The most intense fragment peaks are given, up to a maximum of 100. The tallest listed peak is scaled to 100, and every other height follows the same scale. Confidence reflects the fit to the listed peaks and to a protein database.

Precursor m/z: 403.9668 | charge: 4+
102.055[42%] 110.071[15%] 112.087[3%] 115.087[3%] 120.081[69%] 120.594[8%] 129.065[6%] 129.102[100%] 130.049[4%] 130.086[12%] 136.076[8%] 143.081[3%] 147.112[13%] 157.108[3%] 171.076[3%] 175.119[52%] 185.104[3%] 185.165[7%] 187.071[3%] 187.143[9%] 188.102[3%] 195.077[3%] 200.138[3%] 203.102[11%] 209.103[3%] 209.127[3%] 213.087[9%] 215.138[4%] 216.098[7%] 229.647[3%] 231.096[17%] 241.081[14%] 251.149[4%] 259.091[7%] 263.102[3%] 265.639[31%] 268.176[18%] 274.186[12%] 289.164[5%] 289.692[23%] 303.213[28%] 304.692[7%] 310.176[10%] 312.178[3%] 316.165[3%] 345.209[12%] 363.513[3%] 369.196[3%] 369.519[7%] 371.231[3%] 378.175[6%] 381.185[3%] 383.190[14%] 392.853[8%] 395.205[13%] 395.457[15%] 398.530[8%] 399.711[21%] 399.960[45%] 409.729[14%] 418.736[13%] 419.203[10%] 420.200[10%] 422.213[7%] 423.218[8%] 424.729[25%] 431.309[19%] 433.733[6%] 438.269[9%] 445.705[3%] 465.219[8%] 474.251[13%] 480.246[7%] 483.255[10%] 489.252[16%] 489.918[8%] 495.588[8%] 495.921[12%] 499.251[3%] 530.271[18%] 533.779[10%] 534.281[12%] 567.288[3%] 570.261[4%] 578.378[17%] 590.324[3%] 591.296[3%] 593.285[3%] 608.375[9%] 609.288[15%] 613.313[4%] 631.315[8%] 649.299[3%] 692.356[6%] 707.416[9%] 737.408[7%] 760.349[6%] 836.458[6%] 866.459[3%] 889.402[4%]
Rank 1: KRFDTEEEFKKR
Estimated probability: 0.99
Modified residues: none; Elemental formula: C71H113N21O22; Calculated monoisotopic mass: 1611.8369 Da; Bonds covered: 10 of 11; Taxon: Homo sapiens
Peak labels: Imm-E at 102.055, Imm-R-NH3 at 112.087, Imm-F at 120.081, y1-H2O at 157.108, y1 at 175.119, b4-NH3 2+ at 265.639, b2-NH3 at 268.176, y4 2+ at 289.692, y2 at 303.213, b5-NH3 2+ at 316.165, y5-H2O 2+ at 345.209, precursor-NH3 4+ at 399.711, y6-H2O 2+ at 409.729, y6 2+ at 418.736, internal RFD at 419.203, y3 at 431.309, y7-H2O 2+ at 474.251, b11 3+ at 480.246, y7 2+ at 483.255, y11 3+ at 495.588, y11 3+ isotope at 495.921, b4-NH3 at 530.271, y8 2+ at 533.779, y8 2+ isotope at 534.281, y4 at 578.378, y9 2+ at 591.296, b5-NH3 at 631.315, y5 at 707.416, y6 at 836.458, b7-NH3 at 889.402

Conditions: The sample material stems from Homo sapiens. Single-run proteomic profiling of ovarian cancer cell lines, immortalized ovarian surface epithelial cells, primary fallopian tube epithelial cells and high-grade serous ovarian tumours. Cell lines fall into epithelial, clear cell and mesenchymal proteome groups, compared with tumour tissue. Conditions of this sample: material: cell line; strain: OVCA433. The peptides result from digestion with trypsin. The peptide ions were fragmented by HCD.